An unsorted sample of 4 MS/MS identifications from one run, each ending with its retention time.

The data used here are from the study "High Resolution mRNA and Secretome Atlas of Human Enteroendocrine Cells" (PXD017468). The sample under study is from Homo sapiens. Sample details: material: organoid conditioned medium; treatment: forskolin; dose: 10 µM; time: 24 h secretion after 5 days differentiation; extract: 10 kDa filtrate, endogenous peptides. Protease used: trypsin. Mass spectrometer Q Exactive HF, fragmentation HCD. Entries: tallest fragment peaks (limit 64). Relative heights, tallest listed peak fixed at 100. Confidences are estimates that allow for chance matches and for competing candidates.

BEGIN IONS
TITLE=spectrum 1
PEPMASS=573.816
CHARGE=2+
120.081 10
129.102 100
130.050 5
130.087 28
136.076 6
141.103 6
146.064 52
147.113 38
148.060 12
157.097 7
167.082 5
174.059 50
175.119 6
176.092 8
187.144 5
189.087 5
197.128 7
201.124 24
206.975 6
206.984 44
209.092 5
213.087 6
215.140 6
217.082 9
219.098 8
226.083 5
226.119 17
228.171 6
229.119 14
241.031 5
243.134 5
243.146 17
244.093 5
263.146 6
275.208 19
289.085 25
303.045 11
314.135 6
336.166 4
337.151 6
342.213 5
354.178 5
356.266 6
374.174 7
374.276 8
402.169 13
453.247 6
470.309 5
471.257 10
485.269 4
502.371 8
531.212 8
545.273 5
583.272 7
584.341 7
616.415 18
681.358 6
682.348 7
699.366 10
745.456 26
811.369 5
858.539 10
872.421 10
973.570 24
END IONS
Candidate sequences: {"(ac)-MDLENKVKK": "99%"}
Labelled peaks: 129.10 = y1-H2O, 146.06 = a1, 174.06 = b1, 147.11 = y1, 130.09 = y1-NH3, 745.46 = y6, 289.09 = b2, 973.57 = y8, 201.12 = int(DL-CO), 275.21 = y2, 616.42 = y5, 243.15 = int(NK), 229.12 = int(DL), 402.17 = b3, 872.42 = b7, 471.26 = int(ENKV), 858.54 = y7, 374.28 = y3, 502.37 = y4, 531.21 = b4, 374.17 = a3, 228.17 = int(KV), 215.14 = int(LE-CO), 356.27 = y3-H2O, 342.21 = int(NKV), 243.13 = int(LE), 226.08 = int(EN-H2O), 470.31 = int(NKVK), 244.09 = int(EN), 485.27 = int(LENK)
tR = 28.2 min

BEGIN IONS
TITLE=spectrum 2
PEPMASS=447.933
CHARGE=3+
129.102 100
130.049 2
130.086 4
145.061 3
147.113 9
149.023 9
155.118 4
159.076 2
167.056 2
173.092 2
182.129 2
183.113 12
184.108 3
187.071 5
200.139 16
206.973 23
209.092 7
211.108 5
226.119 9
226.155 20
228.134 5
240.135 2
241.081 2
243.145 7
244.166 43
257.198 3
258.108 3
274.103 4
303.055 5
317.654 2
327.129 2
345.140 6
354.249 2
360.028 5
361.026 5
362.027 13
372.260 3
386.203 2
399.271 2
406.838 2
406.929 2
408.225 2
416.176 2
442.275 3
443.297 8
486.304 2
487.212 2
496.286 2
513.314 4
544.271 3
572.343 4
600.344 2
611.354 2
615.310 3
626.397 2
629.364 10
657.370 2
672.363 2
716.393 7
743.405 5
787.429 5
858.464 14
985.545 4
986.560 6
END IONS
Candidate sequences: {"LNKKAASGEAKPK": "99%"}
Labelled peaks: 129.10 = y1-H2O, 244.17 = y2, 226.16 = y2-H2O, 200.14 = a2, 858.46 = y9, 629.36 = y6, 147.11 = y1, 443.30 = y4, 716.39 = y7, 345.14 = int(ASGE), 986.56 = y10, 228.13 = b2, 211.11 = b2-NH3, 787.43 = y8, 130.09 = y1-NH3, 274.10 = int(SGE), 572.34 = y5, 442.28 = int(NKKA), 372.26 = y3, 258.11 = int(GEA), 386.20 = int(GEAK), 611.35 = y6-H2O, 399.27 = int(KKAA), 626.40 = b6, 354.25 = y3-H2O
tR = 15.3 min

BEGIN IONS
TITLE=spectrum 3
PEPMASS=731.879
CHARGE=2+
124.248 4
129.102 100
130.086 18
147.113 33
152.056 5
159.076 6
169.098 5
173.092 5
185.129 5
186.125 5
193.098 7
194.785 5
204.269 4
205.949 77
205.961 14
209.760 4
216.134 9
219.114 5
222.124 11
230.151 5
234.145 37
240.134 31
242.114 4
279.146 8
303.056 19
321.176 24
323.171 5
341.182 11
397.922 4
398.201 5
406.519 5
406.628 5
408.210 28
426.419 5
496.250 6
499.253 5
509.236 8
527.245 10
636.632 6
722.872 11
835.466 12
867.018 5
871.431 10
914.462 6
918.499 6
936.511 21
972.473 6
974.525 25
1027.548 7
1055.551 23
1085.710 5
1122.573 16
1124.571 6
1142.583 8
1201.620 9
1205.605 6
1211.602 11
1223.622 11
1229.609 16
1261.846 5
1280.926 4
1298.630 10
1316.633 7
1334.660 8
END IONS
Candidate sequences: {"(pyro)-QKTGETSRALSSSK": "99%"}
Labelled peaks: 129.10 = y1-H2O, 234.15 = y2, 147.11 = y1, 240.13 = b2, 408.21 = y4, 321.18 = y3, 1055.55 = b10, 936.51 = y9, 130.09 = y1-NH3, 1229.61 = b12, 1122.57 = y11, 835.47 = y8, 1211.60 = b12-H2O, 341.18 = b3, 722.87 = prec-H2O++, 222.12 = b2-H2O, 1223.62 = y12, 527.25 = b5, 1298.63 = b13-H2O, 871.43 = b8, 1201.62 = a12, 216.13 = y2-H2O, 509.24 = b5-H2O, 1142.58 = b11, 1316.63 = b13, 1027.55 = a10, 1124.57 = b11-H2O, 918.50 = y9-H2O, 1205.61 = y12-H2O, 159.08 = int(TG), 398.20 = b4, 323.17 = b3-H2O, 499.25 = a5, 230.15 = int(KT), 185.13 = int(AL)
tR = 16.6 min

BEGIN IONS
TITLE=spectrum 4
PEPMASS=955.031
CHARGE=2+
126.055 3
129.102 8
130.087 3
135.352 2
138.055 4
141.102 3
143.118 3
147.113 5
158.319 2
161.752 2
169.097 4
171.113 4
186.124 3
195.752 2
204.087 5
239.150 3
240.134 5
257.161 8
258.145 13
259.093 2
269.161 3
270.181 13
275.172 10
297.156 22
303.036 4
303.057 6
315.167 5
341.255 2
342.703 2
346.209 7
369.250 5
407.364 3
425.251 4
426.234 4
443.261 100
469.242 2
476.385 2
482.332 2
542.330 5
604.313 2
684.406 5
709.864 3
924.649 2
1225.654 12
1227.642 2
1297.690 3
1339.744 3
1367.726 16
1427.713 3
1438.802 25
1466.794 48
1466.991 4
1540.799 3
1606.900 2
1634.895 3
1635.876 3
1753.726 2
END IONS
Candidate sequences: {"AVVVLTGGRGAEDAAVPAQK": "99%"}
Labelled peaks: 443.26 = y4, 1466.79 = b16, 1438.80 = a16, 297.16 = int(PAQ), 1367.73 = b15, 270.18 = b3, 258.15 = y2-NH3, 1225.65 = b13, 275.17 = y2, 257.16 = y2-H2O, 129.10 = y1-H2O, 346.21 = y3, 684.41 = y7, 369.25 = b4, 542.33 = y5, 147.11 = y1, 425.25 = y4-H2O, 426.23 = y4-NH3, 169.10 = int(PA), 171.11 = b2, 141.10 = int(PA-CO), 143.12 = a2, 1427.71 = y15, 1634.90 = b18, 1540.80 = y16, 130.09 = y1-NH3, 1606.90 = a18, 482.33 = b5, 341.26 = a4
tR = 30.8 min